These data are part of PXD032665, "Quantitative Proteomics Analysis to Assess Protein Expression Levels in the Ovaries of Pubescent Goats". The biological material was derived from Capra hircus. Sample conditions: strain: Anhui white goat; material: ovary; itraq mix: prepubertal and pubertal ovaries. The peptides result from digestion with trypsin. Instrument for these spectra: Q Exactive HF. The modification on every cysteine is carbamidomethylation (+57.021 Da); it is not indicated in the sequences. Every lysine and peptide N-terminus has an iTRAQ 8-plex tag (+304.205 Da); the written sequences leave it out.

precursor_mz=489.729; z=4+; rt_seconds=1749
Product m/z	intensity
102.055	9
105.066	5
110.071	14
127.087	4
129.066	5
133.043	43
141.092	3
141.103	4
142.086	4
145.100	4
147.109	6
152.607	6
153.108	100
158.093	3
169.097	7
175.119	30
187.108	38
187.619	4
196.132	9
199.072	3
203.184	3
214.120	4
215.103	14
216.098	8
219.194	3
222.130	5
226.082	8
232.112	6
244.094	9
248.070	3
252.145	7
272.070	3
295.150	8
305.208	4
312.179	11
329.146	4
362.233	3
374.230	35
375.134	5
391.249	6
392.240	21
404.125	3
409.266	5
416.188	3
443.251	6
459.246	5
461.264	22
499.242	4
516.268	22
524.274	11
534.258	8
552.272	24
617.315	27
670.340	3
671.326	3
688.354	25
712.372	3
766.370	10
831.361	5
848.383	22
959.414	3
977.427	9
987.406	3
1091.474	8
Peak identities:
immonium E 102.055
immonium H 110.071
immonium C(cam) 133.043
y1-17 158.093
y1 175.119
int VD-28 187.108
int VN 214.120
int VD 215.103
int NE-28 216.098
int NE-18 226.082
int NE 244.094
y2-17 295.150
y2 312.179
int DVN 329.146
int CVD 375.134
b1 392.240
int NEC 404.125
y3 459.246
y4-17 499.242
y4 516.268
a2 524.274
b2 552.272
y5 617.315
y6-18 670.340
y6-17 671.326
y6 688.354
b4 766.370
y7-17 831.361
y7 848.383
y8-18 959.414
y8 977.427
y9 1091.474
Proposed sequence: SCVDVNECATGFHR
Confidence: confident
Alternative assignments: none in contention
Formula: C73[13C]7H126N25[15N]O27S2
Calculated monoisotopic mass: 1954.8932 Da
Explained intensity: 59%
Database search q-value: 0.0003
Observed mass: 1954.887 Da
Residues the ladder does not order: V3-D4